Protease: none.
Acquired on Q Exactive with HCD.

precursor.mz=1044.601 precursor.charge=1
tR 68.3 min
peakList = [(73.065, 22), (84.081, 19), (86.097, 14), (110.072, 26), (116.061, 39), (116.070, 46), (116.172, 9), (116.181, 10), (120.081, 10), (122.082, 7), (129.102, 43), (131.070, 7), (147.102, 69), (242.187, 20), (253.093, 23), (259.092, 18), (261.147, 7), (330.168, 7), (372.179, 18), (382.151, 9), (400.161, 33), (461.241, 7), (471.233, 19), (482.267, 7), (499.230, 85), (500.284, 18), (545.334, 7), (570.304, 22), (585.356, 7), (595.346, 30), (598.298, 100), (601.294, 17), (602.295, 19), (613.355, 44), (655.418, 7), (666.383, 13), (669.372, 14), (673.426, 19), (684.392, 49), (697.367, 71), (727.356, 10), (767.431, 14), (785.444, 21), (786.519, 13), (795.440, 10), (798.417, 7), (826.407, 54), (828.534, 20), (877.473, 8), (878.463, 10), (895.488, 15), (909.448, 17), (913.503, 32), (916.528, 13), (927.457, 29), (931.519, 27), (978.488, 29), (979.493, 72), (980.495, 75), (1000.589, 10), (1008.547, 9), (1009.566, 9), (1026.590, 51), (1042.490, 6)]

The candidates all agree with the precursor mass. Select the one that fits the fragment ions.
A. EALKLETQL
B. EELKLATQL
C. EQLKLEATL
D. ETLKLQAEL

Answer B: EELKLATQL.

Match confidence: good
Ions assigned: 84.081 imm. K-NH3 | 86.097 imm. L/I | 259.092 b2 | 372.179 b3 | 482.267 b4-H2O | 545.334 y5 | 595.346 b5-H2O | 613.355 b5 | 655.418 y6-H2O | 666.383 b6-H2O | 673.426 y6 | 684.392 b6 | 767.431 b7-H2O | 785.444 b7 | 786.519 y7 | 895.488 b8-H2O | 913.503 b8 | 1026.590 precursor-H2O